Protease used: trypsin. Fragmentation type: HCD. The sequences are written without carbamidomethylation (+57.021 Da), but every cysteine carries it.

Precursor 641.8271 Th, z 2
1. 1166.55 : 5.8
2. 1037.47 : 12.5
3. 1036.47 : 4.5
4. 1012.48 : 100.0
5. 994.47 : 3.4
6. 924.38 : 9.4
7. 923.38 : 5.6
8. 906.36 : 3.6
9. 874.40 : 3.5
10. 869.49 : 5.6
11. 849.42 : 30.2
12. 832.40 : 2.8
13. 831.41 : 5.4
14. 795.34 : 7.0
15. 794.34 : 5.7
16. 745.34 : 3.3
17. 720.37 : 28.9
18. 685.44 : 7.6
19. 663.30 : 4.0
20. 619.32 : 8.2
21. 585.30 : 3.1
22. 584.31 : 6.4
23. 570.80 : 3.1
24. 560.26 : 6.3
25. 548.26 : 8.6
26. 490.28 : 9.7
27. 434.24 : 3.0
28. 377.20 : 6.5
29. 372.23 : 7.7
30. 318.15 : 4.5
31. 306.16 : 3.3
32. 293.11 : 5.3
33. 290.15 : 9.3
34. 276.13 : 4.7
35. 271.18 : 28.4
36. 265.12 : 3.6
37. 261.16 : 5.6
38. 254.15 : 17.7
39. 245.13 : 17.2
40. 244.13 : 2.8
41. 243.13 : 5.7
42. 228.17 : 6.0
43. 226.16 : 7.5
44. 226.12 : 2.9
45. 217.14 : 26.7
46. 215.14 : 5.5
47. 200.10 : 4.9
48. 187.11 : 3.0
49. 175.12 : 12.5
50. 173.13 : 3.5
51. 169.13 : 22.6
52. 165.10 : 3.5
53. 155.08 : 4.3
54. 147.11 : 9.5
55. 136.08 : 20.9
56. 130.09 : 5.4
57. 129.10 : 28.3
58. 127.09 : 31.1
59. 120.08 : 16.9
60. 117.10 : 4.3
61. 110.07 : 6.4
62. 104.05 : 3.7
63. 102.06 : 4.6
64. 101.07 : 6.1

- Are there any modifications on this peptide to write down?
  Yes, carbamylation on the N-terminus.

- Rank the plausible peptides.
  (carb)-VKYETELAMR (very high)

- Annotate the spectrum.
  imm(E) at 102.06 | imm(M) at 104.05 | imm(Y) at 136.08 | y1 at 175.12 | int(EL-28) at 215.14 | int(EL) at 243.13 | b2-17 at 254.15 | int(YE-28) at 265.12 | b2 at 271.18 | int(YE) at 293.11 | y2 at 306.16 | y3 at 377.20 | b3 at 434.24 | y4 at 490.28 | y5 at 619.32 | y6 at 720.37 | y7-18 at 831.41 | y7 at 849.42 | y8-18 at 994.47 | y8 at 1012.48

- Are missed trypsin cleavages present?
  1 missed, following K2.

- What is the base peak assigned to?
  mz=1012.48; ion=y8; description=the last 8 residues (YETELAMR), charge 1+

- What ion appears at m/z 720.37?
  m/z: 720.37 | Ion: y6 | Description: the last 6 residues (TELAMR), charge 1+